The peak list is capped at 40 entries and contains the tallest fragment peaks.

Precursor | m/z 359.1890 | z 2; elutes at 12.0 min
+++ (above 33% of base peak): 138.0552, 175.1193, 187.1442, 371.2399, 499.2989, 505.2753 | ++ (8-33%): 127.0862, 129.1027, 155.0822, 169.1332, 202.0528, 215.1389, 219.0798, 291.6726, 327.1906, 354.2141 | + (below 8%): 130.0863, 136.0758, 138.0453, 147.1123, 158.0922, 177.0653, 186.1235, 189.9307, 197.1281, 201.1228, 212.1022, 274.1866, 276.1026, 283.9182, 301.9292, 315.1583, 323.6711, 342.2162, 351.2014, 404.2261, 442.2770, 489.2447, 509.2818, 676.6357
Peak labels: 175.1193 -> y1; 274.1866 -> y2; 371.2399 -> y3; 442.2770 -> y4; 499.2989 -> y5; 323.6711 -> y6²⁺; 219.0798 -> b2; 276.1026 -> b3; 158.0922 -> y1-NH3; 354.2141 -> y3-NH3; 291.6726 -> y6-CH4SO²⁺; 315.1583 -> y6-NH3²⁺; 155.0822 -> b2-CH4SO; 212.1022 -> b3-CH4SO; 327.1906 -> prec-CH4SO²⁺
Putative peptide: AM[Oxidation]GAPVR
Assignment confidence: secure
Calculated mass: 716.3639 Da
Mass error: -0.7 ppm
Matched intensity: 44%
Backbone bonds with an ion: 6 of 6
Protein match: Large ribosomal subunit protein eL33 (rpl35a, Q55BN7)
Residues: 91-97
Precursor neutral mass: 716.363 Da
Order not fixed by the main ion series: none

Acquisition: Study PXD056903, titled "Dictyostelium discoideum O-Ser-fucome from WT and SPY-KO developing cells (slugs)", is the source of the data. The analysed material came from Dictyostelium discoideum. Anti-FOS antibody bead immunoprecipitation from CHAPS lysate, elution with methylfucoside in urea, reduction, alkylation, LysC/trypsin digestion, C18 cleanup; nanoLC 75 min gradient, Q Exactive Plus, stepped HCD, top 20. Sample details: strain: AX3; genotype: wild type; treatment: immunoprecipitation with anti-O-Ser-fucose antibody; extract: anti-FOS immunoprecipitate. Digestion enzyme: trypsin. Measured on Q Exactive Plus (HCD).